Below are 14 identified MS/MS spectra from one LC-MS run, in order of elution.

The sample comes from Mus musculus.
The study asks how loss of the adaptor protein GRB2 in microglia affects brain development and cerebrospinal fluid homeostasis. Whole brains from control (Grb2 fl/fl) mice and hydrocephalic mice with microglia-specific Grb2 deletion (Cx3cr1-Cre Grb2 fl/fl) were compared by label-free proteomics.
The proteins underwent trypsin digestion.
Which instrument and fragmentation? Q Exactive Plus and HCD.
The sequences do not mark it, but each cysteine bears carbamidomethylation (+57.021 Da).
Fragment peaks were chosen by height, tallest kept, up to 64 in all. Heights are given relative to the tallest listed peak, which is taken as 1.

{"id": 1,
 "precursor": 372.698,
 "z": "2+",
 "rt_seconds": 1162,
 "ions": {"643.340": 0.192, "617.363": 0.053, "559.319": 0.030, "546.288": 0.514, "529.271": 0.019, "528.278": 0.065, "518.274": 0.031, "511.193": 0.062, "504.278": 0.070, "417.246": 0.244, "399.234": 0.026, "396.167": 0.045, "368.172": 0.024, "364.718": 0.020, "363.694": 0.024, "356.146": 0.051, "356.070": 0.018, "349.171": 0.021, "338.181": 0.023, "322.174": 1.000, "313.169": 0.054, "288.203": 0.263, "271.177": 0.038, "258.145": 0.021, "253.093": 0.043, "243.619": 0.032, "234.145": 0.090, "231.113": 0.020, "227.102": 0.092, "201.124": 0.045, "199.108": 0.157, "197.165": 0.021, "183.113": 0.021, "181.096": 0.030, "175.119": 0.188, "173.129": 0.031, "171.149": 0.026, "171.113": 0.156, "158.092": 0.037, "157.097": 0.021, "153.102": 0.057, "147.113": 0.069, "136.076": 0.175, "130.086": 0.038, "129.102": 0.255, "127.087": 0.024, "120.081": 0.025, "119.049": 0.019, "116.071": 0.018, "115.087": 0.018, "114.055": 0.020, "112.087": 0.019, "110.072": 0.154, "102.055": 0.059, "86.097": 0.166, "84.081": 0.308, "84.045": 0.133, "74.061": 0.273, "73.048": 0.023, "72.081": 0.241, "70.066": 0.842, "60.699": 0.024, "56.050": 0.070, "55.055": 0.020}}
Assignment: TPPGSASK
Match probability: 90%
Other contenders: -
Monoisotopic mass: 743.3814 Da
Fragment annotation: y7++ at 322.174 | immonium P at 70.066 | y6+ at 546.288 | immonium K-NH3 at 84.081 | a1+ at 74.061 | y1-H2O+ at 129.102 | y7+ at 643.340 | b2+ at 199.108 | a2+ at 171.113 | y2+ at 234.145 | y1+ at 147.113 | y6-H2O+ at 528.278 | y7-H2O++ at 313.169 | y1-NH3+ at 130.086 | b2-H2O+ at 181.096 | parent-H2O++ at 363.694

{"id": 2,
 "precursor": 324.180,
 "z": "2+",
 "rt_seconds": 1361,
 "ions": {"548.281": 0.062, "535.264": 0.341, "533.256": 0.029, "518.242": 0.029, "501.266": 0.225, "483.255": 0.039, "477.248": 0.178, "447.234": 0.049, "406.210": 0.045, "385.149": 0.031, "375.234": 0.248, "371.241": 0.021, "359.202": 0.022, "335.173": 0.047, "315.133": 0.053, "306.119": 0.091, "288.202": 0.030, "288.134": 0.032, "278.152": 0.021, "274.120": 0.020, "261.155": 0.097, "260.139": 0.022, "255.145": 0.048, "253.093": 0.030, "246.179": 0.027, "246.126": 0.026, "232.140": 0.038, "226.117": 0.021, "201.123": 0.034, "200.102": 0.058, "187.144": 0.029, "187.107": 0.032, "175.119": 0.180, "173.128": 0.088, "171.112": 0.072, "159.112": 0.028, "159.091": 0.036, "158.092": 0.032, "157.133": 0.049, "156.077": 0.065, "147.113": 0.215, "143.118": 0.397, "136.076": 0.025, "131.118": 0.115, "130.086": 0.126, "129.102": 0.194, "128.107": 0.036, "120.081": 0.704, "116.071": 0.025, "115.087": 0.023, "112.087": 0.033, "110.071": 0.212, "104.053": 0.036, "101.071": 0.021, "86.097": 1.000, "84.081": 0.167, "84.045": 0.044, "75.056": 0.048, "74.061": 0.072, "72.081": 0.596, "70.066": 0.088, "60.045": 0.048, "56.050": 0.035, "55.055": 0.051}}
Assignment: GIAAGMK
Match probability: 98%
Other contenders: -
Monoisotopic mass: 646.3472 Da
Fragment annotation: immonium L/I at 86.097 | a2+ at 143.118 | y1+ at 147.113 | y1-H2O+ at 129.102 | y5+ at 477.248 | immonium K-NH3 at 84.081 | y1-NH3+ at 130.086 | b2+ at 171.112 | internal-AAG at 200.102 | y3+ at 335.173 | y4+ at 406.210 | immonium M at 104.053 | y2+ at 278.152

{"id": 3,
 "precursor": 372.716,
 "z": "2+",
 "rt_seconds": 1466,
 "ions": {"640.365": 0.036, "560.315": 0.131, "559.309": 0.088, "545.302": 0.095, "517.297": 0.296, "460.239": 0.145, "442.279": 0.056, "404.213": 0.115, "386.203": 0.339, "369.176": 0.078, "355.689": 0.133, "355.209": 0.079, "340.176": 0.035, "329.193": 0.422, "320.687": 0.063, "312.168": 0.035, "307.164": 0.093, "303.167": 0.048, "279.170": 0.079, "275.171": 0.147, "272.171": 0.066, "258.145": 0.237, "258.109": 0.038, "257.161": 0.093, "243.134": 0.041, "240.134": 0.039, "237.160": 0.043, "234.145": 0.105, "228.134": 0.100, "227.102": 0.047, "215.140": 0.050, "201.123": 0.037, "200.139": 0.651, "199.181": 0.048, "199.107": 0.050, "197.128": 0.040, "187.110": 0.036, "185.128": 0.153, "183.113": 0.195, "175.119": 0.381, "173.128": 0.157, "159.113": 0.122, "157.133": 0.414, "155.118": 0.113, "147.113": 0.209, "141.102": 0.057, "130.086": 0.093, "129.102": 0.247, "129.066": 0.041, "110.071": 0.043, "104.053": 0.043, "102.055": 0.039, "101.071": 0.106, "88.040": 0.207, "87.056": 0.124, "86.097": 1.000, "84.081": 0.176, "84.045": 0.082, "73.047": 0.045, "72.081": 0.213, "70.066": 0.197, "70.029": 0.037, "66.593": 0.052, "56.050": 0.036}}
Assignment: NLLEAGK
Match probability: 95%
Other contenders: -
Monoisotopic mass: 743.4178 Da
Fragment annotation: immonium L/I at 86.097 | a2+ at 200.139 | y4-H2O+ at 386.203 | y5+ at 517.297 | y1-H2O+ at 129.102 | y3-NH3+ at 258.145 | y1+ at 147.113 | immonium K-NH3 at 84.081 | y3+ at 275.171 | a1+ at 87.056 | y4+ at 404.213 | b2+ at 228.134 | y1-NH3+ at 130.086 | y3-H2O+ at 257.161 | immonium E-H2O at 84.045 | immonium E at 102.055 | internal-EAG at 258.109 | y2-NH3+ at 187.110

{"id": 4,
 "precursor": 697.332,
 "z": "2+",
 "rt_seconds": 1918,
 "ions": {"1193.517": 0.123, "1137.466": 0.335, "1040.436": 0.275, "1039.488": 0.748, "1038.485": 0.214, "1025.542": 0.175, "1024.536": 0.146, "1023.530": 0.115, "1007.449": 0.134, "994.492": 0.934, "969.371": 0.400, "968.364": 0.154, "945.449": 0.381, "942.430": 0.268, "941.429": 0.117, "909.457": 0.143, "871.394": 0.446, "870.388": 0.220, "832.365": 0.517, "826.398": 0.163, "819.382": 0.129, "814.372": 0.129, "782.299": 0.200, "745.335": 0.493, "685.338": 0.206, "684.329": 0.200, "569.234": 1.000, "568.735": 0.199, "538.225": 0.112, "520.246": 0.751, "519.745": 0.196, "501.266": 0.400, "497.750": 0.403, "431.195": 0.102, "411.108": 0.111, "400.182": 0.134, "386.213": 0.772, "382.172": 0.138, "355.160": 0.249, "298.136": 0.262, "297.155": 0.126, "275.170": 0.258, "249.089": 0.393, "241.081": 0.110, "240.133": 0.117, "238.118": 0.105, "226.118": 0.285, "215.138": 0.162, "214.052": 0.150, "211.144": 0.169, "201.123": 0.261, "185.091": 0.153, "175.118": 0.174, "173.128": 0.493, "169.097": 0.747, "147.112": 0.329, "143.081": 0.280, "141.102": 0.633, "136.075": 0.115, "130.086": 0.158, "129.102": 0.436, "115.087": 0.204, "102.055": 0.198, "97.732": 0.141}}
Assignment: TVTM[+15.9949]ISPEDEQK
Match probability: 99%
Other contenders: -
Monoisotopic mass: 1392.6443 Da
Fragment annotation: y7+ at 832.365 | a2+ at 173.128 | y6+ at 745.335 | y1-H2O+ at 129.102 | y8+ at 945.449 | y1+ at 147.112 | b2+ at 201.123 | y2+ at 275.170 | immonium E at 102.055 | y1-NH3+ at 130.086 | b4-H2O+ at 431.195

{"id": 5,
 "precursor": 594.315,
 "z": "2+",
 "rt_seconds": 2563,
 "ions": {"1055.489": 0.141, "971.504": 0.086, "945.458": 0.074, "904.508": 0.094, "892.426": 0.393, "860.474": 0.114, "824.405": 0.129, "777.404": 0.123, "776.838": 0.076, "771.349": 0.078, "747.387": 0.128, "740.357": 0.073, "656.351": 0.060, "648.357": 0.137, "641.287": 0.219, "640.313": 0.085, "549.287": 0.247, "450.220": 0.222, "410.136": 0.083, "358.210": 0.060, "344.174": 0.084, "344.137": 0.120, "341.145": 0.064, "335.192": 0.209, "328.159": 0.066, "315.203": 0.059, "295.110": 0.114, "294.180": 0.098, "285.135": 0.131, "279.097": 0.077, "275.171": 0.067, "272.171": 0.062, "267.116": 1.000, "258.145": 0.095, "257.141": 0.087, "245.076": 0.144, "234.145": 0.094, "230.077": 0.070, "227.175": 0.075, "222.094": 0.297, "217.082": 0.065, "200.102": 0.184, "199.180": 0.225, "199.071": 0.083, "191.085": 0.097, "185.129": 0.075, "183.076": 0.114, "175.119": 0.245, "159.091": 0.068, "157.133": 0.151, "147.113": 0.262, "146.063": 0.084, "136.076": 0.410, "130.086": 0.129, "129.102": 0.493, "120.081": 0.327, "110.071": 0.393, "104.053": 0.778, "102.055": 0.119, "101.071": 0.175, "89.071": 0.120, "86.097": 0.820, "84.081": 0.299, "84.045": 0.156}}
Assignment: AQQLTELEQK
Match probability: 99%
Other contenders: -
Monoisotopic mass: 1186.6194 Da
Fragment annotation: immonium L/I at 86.097 | y1-H2O+ at 129.102 | immonium K-NH3 at 84.081 | y1+ at 147.113 | b2+ at 200.102 | immonium Q at 101.071 | immonium E-H2O at 84.045 | y1-NH3+ at 130.086 | y6+ at 747.387 | immonium E at 102.055 | y7+ at 860.474 | b2-NH3+ at 183.076 | y2-NH3+ at 258.145 | y8-NH3+ at 971.504 | y2+ at 275.171 | b3+ at 328.159
Likely co-fragmented peptide: MYDEVVDTSK (2+, m/z 593.77): y2+ at 234.145 | b2+ at 295.110 | y3+ at 335.192 | b3+ at 410.136 | y4+ at 450.220 | y5+ at 549.287 | y6+ at 648.357 | y8+ at 892.426 | y9+ at 1055.489

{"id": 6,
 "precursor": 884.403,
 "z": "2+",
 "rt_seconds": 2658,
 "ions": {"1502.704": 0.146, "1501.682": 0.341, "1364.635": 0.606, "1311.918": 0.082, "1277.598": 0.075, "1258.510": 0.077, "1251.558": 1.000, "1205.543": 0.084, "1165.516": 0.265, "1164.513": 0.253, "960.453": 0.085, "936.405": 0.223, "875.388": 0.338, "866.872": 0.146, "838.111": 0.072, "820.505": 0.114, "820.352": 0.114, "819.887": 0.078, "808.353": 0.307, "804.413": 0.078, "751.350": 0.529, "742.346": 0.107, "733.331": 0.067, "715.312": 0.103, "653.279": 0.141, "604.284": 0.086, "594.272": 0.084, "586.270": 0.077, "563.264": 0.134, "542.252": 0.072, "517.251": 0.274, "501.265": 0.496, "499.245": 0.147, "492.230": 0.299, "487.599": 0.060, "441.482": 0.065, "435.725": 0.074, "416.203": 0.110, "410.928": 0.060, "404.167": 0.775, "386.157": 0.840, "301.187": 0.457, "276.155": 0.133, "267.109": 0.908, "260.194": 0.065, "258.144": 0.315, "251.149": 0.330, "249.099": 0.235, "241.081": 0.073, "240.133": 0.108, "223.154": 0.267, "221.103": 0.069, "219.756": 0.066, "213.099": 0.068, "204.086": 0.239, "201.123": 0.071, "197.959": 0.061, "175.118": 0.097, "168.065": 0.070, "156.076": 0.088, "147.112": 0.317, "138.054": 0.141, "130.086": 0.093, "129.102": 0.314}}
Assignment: EHHLSEVQNMASEEK
Match probability: 99%
Other contenders: -
Monoisotopic mass: 1766.7894 Da
Fragment annotation: y11+ at 1251.558 | b2+ at 267.109 | b3-H2O+ at 386.157 | b3+ at 404.167 | y12+ at 1364.635 | y13++ at 751.350 | y13+ at 1501.682 | parent-H2O++ at 875.388 | internal-HL at 251.149 | y1+ at 147.112 | y2-H2O+ at 258.144 | y1-H2O+ at 129.102 | y7+ at 808.353 | y4+ at 492.230 | b4+ at 517.251 | internal-HL-CO at 223.154 | y10+ 13C at 1165.516 | y10+ at 1164.513 | b2-H2O+ at 249.099 | y8+ at 936.405 | b4-H2O+ at 499.245 | y5+ at 563.264 | y2+ at 276.155 | y13-H2O++ at 742.346 | b6-H2O+ at 715.312 | y1-NH3+ at 130.086 | b5+ at 604.284 | b8+ at 960.453 | b10-H2O++ at 594.272 | b10+ at 1205.543 | y14++ at 819.887 | b5-H2O+ at 586.270 | internal-LS at 201.123 | b6+ at 733.331

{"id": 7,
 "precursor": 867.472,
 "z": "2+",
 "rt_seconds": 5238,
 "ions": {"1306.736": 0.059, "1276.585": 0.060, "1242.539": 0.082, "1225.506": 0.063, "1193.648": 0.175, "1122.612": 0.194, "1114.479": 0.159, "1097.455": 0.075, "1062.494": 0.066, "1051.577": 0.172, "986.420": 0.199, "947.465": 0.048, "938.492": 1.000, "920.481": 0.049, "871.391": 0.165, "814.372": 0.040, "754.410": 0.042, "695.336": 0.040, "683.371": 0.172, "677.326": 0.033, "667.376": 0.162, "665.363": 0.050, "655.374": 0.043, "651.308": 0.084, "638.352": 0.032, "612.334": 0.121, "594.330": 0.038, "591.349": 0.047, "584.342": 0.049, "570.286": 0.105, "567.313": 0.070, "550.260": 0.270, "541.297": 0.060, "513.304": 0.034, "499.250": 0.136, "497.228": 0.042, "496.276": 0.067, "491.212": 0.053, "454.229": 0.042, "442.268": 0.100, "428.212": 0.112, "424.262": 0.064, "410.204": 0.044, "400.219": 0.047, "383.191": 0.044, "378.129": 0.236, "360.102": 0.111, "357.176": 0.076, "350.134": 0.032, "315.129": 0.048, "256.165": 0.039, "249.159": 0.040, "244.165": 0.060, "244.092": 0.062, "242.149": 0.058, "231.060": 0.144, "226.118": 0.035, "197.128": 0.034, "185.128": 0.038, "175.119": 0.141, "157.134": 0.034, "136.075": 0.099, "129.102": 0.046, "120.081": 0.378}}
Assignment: ALGGELAAIPSSPQPTPK
Match probability: 99%
Other contenders: -
Monoisotopic mass: 1732.9359 Da
Fragment annotation: y9+ at 938.492 | y11+ at 1122.612 | y12+ at 1193.648 | b8+ at 683.371 | y10+ at 1051.577 | y6+ at 667.376 | b7+ at 612.334 | b5+ at 428.212 | y4+ at 442.268 | internal-LGGE at 357.176 | internal-GGE at 244.092 | y2+ at 244.165 | b6+ at 541.297 | y13+ at 1306.736 | b3+ at 242.149 | b8-H2O+ at 665.363 | a7+ at 584.342 | y9-H2O+ at 920.481 | a5+ at 400.219 | y1-H2O+ at 129.102 | b5-H2O+ at 410.204 | a8+ at 655.374 | y7+ at 754.410 | internal-LAA at 256.165 | b2+ at 185.128 | internal-PQ at 226.118 | a6+ at 513.304 | a2+ at 157.134

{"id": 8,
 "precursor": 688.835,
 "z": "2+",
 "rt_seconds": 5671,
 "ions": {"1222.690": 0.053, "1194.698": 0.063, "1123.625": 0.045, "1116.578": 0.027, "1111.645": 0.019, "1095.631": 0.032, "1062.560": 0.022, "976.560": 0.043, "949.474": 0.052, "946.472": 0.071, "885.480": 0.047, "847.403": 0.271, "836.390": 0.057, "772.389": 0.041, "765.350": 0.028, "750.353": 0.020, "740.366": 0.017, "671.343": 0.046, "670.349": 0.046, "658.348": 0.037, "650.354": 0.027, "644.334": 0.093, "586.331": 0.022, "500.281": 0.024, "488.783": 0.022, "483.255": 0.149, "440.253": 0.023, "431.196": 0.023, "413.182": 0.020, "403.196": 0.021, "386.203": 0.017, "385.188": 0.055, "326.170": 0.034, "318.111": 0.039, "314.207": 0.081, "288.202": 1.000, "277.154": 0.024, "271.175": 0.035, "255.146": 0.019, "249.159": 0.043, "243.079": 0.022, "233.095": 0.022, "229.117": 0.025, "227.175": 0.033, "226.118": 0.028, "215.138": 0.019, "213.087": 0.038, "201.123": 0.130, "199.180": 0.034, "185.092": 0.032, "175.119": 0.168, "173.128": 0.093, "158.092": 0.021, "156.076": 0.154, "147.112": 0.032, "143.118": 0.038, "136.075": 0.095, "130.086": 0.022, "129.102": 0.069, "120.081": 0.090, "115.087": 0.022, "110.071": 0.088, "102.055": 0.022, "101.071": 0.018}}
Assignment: EMGIVPSWGGTSR
Match probability: 99%
Other contenders: -
Monoisotopic mass: 1375.6554 Da
Fragment annotation: y8+ at 847.403 | y1+ at 175.119 | y9+ at 946.472 | b3+ at 318.111 | y11+ at 1116.578 | b4+ at 431.196 | a1+ at 102.055 | a2+ at 233.095 | b2-H2O+ at 243.079 | y4-NH3+ at 403.196 | y1-NH3+ at 158.092 | b4-H2O+ at 413.182 | y7+ at 750.353

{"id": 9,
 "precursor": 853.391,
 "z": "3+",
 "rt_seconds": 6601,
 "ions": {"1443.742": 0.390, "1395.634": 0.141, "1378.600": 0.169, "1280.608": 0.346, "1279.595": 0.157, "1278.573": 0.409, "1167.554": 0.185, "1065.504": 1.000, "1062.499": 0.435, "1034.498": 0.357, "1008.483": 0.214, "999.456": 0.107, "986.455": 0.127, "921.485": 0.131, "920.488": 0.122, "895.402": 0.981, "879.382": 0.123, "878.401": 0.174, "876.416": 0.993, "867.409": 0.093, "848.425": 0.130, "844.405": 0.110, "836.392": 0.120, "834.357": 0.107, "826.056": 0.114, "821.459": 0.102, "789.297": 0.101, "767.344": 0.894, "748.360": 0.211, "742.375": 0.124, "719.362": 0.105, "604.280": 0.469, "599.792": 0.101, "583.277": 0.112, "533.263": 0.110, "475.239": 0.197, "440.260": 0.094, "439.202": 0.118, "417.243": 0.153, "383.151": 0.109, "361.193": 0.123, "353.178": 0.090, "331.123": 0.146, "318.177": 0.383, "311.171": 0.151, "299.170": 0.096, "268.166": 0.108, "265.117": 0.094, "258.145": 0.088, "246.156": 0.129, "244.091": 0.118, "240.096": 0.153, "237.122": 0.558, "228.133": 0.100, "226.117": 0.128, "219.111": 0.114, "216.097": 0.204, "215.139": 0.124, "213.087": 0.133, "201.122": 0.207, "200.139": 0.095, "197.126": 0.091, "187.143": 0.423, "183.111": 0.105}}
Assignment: TVERDFQWTDNTGLQYENWR
Match probability: 99%
Other contenders: -
Monoisotopic mass: 2557.1622 Da
Fragment annotation: y8+ at 1065.504 | b7+ at 876.416 | y6+ at 895.402 | y5+ at 767.344 | y4+ at 604.280 | b8+ at 1062.499 | b10+ at 1278.573 | a8+ at 1034.498 | y10+ at 1280.608 | y7+ at 1008.483 | b6+ at 748.360 | b2+ at 201.122 | internal-NT at 216.097 | y3+ at 475.239 | y11-NH3+ at 1378.600 | internal-TDN at 331.123 | y11+ at 1395.634 | a7+ at 848.425 | y2+ at 361.193 | y6-H2O++ at 439.202 | internal-EN at 244.091 | b5-H2O+ at 583.277 | y8++ at 533.263 | b2-H2O+ at 183.111 | internal-GLQ at 299.170

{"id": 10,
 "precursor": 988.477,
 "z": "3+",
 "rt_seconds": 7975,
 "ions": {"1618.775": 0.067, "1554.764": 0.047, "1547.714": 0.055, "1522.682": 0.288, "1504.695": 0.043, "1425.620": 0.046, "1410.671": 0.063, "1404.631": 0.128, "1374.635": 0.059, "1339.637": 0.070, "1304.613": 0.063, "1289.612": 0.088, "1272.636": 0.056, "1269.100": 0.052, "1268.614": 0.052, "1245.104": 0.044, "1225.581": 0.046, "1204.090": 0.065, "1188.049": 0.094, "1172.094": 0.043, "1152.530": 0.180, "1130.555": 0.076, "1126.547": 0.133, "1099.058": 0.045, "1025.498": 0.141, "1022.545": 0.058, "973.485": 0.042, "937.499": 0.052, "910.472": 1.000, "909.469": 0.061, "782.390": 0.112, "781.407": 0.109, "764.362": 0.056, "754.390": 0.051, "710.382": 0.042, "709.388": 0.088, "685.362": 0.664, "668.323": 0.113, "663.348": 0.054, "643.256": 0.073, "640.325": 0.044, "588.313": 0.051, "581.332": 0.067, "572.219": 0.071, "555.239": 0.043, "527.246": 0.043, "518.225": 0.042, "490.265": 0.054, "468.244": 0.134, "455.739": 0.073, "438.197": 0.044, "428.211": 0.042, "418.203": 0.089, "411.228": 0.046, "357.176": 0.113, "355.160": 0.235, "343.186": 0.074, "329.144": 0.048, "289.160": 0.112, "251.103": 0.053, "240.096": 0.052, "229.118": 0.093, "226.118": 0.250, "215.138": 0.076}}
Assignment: VEQAEFSDLNLVAHANGGFSVDM[+15.9949]EVLR
Match probability: 90%
Other contenders: -
Monoisotopic mass: 2962.4131 Da
Fragment annotation: b3+ at 357.176 | b2+ at 229.118 | y21++ at 1130.555 | y12+ at 1339.637 | y15+ at 1618.775 | y22++ at 1204.090 | y13+ at 1410.671 | y14+ at 1547.714 | y5+ at 663.348 | y23++ at 1268.614 | y15-CH4SO+ at 1554.764 | y11+ at 1225.581 | y22-CH4SO++ at 1172.094 | b4+ at 428.211

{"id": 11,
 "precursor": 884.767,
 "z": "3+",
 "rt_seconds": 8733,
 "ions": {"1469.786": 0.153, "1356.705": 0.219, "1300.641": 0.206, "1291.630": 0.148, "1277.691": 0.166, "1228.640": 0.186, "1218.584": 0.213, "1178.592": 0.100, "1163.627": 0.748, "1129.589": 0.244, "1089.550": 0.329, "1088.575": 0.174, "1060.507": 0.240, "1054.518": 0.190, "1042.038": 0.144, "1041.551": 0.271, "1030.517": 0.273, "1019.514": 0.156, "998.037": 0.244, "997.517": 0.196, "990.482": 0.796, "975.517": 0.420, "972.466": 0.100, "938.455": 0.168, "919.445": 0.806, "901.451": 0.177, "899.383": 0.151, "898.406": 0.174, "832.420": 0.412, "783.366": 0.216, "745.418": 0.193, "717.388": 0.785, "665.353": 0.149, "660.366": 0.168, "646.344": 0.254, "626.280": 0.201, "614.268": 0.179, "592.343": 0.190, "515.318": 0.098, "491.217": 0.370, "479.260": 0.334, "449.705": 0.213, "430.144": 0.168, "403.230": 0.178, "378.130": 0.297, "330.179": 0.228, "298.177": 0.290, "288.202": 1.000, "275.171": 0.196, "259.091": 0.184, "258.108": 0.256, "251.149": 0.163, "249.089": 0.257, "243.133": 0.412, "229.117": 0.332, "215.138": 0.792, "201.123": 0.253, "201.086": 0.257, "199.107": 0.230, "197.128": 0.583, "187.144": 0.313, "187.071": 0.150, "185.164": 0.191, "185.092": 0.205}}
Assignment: FSLFGLGSEPAAGEAEVASDGGTVDLR
Match probability: 90%
Other contenders: -
Monoisotopic mass: 2651.2715 Da
Fragment annotation: y2+ at 288.202 | y9+ at 919.445 | y10+ at 990.482 | y7+ at 717.388 | y8+ at 832.420 | y11+ at 1089.550 | internal-AGE at 258.108 | b3-H2O+ at 330.179 | y12+ at 1218.584 | y3+ at 403.230 | b9+ at 938.455 | y6+ at 660.366 | y10-H2O+ at 972.466

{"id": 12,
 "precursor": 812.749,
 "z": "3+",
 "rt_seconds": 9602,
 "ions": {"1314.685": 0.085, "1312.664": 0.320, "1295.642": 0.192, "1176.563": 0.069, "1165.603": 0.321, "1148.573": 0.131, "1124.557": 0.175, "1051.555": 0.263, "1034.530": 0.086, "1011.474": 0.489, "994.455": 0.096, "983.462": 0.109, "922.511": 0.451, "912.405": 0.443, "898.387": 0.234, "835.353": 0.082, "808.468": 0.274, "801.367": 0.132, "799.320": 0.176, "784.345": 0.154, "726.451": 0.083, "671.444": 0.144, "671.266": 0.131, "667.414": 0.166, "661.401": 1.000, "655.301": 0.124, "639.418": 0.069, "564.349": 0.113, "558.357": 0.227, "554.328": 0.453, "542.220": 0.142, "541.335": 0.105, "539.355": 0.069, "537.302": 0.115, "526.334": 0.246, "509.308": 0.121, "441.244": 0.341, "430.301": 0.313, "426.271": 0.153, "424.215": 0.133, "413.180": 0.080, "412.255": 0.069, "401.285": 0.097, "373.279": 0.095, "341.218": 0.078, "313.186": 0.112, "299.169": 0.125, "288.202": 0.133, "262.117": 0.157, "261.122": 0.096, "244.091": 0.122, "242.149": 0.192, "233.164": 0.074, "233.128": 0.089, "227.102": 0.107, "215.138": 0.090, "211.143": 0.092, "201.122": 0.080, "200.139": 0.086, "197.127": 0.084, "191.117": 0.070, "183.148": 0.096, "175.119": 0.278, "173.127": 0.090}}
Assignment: LPEWEEQVIFNENFPYLLR
Match probability: 99%
Other contenders: -
Monoisotopic mass: 2435.2161 Da
Fragment annotation: y5+ at 661.401 | b8+ at 1011.474 | y7+ at 922.511 | b7+ at 912.405 | y9+ at 1165.603 | y10+ at 1312.664 | y1+ at 175.119 | y6+ at 808.468 | y8+ at 1051.555 | y10-NH3+ at 1295.642 | internal-PEWEEQ at 799.320 | b9+ at 1124.557 | internal-FN at 262.117 | b6+ at 784.345 | internal-PEWE at 542.220 | y2+ at 288.202 | internal-PEWEE at 671.266 | y9-NH3+ at 1148.573 | b5+ at 655.301 | internal-NE at 244.091 | y4+ at 564.349 | internal-PE at 227.102 | y3+ at 401.285 | internal-PY at 261.122 | a2+ at 183.148 | b8-NH3+ at 994.455 | b2+ at 211.143 | internal-PY-CO at 233.128 | y8-NH3+ at 1034.530 | internal-PEW at 413.180 | internal-QVI at 341.218

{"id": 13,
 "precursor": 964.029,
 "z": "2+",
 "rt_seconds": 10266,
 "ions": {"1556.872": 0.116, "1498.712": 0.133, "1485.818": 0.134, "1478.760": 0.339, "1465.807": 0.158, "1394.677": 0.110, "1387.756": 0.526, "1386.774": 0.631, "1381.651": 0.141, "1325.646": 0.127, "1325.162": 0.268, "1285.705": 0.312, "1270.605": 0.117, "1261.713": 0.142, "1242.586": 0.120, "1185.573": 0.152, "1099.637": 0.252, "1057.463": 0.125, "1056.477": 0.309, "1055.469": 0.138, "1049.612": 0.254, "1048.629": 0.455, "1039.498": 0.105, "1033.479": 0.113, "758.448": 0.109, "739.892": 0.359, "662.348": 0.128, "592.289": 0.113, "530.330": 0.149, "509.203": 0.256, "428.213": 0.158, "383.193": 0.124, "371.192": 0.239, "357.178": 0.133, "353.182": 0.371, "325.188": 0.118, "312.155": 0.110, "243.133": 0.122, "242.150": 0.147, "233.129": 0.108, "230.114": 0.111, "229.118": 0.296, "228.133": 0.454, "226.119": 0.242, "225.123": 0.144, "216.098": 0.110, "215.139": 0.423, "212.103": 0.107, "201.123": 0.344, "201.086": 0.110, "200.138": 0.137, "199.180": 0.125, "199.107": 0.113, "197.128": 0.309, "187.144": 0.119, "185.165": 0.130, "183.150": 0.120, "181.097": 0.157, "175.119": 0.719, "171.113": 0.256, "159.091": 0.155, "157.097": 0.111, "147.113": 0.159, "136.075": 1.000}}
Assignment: ELQAVTWDILLDIIER
Match probability: 99%
Other contenders: -
Monoisotopic mass: 1926.0462 Da
Fragment annotation: y1+ at 175.119 | y11+ at 1386.774 | a2+ at 215.139 | b3-H2O+ at 353.182 | y10+ at 1285.705 | y9+ at 1099.637 | b3+ at 371.192 | immonium W at 159.091 | y4+ at 530.330 | b2-H2O+ at 225.123 | y12+ at 1485.818 | b2+ at 243.133 | y13+ at 1556.872 | y6+ at 758.448 | b9-NH3+ at 1039.498

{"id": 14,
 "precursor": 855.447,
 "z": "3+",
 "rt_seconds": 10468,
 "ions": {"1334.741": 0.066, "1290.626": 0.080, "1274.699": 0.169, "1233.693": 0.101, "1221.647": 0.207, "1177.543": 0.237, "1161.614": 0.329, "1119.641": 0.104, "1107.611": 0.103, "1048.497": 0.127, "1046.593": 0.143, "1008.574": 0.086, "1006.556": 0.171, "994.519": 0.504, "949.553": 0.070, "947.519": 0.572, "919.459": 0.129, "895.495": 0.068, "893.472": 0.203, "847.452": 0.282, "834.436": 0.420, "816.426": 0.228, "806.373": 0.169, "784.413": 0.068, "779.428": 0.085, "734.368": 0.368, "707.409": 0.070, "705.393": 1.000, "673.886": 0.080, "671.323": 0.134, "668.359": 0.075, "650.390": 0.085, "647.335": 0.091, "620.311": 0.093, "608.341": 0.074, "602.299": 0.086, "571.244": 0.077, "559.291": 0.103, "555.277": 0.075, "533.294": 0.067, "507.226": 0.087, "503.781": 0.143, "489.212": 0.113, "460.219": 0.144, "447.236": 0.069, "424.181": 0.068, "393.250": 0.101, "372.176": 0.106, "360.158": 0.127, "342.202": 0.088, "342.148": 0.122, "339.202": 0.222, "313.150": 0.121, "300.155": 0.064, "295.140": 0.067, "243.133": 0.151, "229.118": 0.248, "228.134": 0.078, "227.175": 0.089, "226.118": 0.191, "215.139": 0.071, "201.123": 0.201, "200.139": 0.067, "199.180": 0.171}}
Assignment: EVMFLGELEEILDVIEPSQFVK
Match probability: 99%
Other contenders: -
Monoisotopic mass: 2563.3131 Da
Fragment annotation: y6+ at 705.393 | y8+ at 947.519 | y7+ at 834.436 | y10+ at 1161.614 | b2+ at 229.118 | b10+ at 1177.543 | y7-H2O+ at 816.426 | a2+ at 201.123 | internal-IL-CO at 199.180 | b7+ at 806.373 | y11+ at 1274.699 | internal-EL at 243.133 | internal-PSQF at 460.219 | y9+ at 1046.593 | b8+ at 919.459 | b3+ at 360.158 | b9+ at 1048.497 | b3-H2O+ at 342.148 | internal-PSQ at 313.150 | b4-H2O+ at 489.212 | internal-ELE at 372.176 | internal-PSQFV at 559.291 | y3+ at 393.250 | b5+ at 620.311 | internal-IL at 227.175 | internal-ILD at 342.202 | b4+ at 507.226 | b5-H2O+ at 602.299 | b11+ at 1290.626 | y5+ at 608.341 | internal-EL-CO at 215.139 | internal-PSQ-H2O at 295.140 | internal-LGE at 300.155